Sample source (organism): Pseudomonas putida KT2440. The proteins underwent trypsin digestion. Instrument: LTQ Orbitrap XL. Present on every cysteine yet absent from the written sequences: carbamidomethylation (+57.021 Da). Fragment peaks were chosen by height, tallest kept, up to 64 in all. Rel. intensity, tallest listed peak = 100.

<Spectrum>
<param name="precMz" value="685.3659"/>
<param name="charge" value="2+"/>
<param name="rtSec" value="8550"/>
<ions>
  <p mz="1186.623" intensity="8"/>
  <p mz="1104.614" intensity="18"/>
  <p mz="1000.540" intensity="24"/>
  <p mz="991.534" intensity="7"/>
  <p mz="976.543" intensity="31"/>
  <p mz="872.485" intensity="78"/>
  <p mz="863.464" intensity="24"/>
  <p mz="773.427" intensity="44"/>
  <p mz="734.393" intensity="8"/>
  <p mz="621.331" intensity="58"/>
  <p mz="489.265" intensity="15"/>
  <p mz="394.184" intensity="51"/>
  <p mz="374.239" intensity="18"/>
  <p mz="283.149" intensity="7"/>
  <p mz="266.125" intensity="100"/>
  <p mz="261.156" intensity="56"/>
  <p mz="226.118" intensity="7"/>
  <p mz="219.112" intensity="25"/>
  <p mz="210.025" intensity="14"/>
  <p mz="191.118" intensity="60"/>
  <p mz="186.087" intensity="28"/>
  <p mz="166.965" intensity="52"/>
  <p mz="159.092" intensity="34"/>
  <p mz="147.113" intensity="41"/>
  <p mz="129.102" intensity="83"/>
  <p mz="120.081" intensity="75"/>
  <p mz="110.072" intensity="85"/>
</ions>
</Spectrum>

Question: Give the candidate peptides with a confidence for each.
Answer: AGHQLNLFDLNK
Confidence: 99%

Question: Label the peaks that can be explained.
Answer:
147.11,y1
261.16,y2
374.24,y3
489.27,y4
863.46,y7
976.54,y8
1104.61,y9
621.33,y10(2+)
266.13,b3
394.18,b4
734.39,b7
129.10,y1-H2O
110.07,immonium H
120.08,immonium F

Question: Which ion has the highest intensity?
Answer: The ion b3 accounts for m/z 266.125: the first 3 residues (AGH), charge 1+.

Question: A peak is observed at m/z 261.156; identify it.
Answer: The peak at m/z 261.156 comes from y2, that is, the last 2 residues (NK), charge 1+.

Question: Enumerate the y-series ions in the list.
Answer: y1, y2, y3, y4, y7, y8, y9 and y10.

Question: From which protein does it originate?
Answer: 3-hydroxyisobutyrate dehydrogenase (mmsB, Q88E02), residues 22 to 33.